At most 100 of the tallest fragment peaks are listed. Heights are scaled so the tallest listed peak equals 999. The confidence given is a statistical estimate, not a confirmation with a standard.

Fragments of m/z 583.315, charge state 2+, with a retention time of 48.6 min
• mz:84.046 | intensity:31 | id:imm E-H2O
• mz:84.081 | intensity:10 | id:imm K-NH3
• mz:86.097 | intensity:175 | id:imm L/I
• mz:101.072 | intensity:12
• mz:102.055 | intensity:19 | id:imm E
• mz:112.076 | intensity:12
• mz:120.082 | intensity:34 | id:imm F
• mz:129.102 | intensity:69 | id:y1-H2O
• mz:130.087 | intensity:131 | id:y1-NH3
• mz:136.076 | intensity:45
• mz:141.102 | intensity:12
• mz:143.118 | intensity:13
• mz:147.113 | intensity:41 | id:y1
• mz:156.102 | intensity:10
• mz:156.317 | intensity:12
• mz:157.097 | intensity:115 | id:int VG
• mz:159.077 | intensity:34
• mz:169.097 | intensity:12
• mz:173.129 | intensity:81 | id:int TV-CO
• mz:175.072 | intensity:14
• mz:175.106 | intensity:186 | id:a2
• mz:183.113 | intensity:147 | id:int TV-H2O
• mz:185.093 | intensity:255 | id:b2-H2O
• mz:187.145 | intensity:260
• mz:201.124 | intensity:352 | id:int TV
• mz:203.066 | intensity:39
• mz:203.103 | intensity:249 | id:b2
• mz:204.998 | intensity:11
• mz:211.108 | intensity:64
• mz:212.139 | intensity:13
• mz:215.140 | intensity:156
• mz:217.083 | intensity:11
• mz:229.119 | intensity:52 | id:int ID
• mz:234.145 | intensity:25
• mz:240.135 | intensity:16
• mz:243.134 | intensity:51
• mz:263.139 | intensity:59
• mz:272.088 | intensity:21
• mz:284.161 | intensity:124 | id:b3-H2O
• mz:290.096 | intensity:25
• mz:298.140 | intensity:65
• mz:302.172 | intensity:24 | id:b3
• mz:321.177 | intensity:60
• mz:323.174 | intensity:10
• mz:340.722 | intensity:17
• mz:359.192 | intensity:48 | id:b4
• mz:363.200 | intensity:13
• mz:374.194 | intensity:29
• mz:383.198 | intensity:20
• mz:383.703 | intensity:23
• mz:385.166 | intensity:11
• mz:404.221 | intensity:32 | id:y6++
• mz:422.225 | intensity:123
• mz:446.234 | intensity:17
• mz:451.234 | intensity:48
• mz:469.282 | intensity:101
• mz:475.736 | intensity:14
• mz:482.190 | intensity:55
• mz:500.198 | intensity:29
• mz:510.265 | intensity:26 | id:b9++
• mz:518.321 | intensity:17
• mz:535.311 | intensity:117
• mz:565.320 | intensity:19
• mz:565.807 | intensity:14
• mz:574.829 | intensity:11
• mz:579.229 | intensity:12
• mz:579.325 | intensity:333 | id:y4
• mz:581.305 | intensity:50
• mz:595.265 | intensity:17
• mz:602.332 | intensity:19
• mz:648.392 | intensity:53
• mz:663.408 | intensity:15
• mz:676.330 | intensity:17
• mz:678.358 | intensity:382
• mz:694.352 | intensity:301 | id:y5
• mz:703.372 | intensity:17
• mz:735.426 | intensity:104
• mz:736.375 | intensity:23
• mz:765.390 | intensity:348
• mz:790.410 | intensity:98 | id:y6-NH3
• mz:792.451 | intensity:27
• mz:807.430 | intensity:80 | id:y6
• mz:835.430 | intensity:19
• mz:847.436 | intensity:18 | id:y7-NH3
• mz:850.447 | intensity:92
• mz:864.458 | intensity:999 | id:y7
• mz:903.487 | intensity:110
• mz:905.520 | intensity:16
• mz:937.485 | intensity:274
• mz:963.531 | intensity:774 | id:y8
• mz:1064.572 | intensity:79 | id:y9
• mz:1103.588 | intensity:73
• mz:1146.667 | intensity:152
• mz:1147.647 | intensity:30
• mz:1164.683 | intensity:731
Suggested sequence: TTVGIDFREK 0.99
Monoisotopic mass: 1164.6139 Da
Intensity explained: 53%
Backbone bonds with an ion: 7 of 9

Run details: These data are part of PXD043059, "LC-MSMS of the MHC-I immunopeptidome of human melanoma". organism=Homo sapiens. The sample: extract: MHC class I immunoprecipitated peptides. Enzyme field: none; sample not digested. Instrument of acquisition: orbitrap.